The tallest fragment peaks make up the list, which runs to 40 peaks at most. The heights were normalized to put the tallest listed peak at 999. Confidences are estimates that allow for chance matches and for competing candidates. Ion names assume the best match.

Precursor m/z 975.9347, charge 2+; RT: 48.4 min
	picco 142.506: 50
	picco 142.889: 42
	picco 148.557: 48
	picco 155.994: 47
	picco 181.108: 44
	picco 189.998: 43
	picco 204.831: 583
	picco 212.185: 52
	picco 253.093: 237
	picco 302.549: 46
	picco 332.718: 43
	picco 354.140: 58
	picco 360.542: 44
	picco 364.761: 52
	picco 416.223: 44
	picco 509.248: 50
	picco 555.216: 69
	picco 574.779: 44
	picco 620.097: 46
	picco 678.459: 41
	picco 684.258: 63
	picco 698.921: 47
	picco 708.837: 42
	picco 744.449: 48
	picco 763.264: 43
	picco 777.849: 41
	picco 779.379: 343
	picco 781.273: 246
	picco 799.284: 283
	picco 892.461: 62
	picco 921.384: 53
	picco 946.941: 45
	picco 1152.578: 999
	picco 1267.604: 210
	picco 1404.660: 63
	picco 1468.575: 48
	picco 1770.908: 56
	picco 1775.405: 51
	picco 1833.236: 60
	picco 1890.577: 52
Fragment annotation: 509.25: y4 | 779.38: y7 | 892.46: y8 | 1152.58: y10 | 1267.60: y11 | 1404.66: y12 | 684.26: b7 | 799.28: b8 | 781.27: b8-H2O | 253.09: internal HD | 354.14: internal THD
Best candidate: EDGSGTHDPYIGNVNYGR, 0.90
PTMs: none
Chemical formula: C82H119N25O31
Error: +2.3 ppm
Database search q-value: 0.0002
Measured neutral mass: 1949.855 Da
Residues whose order the peaks leave open: E1-T6, P9-Y10, G12-V14, N15-R18

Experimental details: The protease here was trypsin. The mass spectrometer was Q Exactive.